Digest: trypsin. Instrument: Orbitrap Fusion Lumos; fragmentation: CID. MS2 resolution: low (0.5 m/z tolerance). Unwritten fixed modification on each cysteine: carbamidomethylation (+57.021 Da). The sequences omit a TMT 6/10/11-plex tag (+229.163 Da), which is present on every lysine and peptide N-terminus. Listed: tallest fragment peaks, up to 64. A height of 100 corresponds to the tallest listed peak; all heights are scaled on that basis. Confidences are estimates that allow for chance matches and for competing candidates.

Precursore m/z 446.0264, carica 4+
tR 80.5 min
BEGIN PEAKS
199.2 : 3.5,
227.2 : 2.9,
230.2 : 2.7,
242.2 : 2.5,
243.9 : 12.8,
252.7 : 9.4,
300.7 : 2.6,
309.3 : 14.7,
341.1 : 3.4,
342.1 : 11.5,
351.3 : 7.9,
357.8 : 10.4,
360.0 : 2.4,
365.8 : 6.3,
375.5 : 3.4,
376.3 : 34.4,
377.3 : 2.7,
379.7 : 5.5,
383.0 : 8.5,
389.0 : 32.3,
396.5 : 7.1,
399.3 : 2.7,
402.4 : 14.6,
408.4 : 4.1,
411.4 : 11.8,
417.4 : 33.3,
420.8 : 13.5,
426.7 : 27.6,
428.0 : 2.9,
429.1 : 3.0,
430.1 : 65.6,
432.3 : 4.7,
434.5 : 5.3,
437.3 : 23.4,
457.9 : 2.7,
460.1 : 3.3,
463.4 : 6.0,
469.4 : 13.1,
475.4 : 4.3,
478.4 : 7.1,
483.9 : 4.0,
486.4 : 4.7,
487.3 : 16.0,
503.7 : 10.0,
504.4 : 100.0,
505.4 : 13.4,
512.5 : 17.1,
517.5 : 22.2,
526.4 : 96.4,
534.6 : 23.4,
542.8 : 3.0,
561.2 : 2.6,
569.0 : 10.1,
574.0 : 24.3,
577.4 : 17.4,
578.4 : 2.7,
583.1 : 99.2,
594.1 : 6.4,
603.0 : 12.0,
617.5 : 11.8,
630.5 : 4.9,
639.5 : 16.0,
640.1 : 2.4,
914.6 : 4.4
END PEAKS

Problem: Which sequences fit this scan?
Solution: TFVHTVHLLQK
Estimated probability: 99%
Lower-ranked matches: -

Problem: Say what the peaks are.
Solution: {"y2^2": 252.7, "y3^2": 309.3, "b4^2": 357.8, "y1": 376.3, "y1 iso1": 377.3, "b8^3": 389.0, "y8^3": 402.4, "b5^2": 408.4, "b9^3": 426.7, "y5^2": 434.5, "b6^2": 457.9, "b10^3": 469.4, "b2": 478.4, "y6^2": 483.9, "y2-H2O": 486.4, "y2-NH3": 487.3, "y2": 504.4, "y2 iso1": 505.4, "b7-H2O^2": 517.5, "b7^2": 526.4, "y7^2": 534.6, "b8-H2O^2": 574.0, "b3": 577.4, "b3 iso1": 578.4, "b8^2": 583.1, "y8^2": 603.0, "y3": 617.5, "b9^2": 639.5, "b6": 914.6}

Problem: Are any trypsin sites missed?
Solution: None were missed.

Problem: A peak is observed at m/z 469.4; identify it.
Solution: The ion observed at m/z 469.4 is b10^3. It represents the first 10 residues (TFVHTVHLLQ), charge 3+.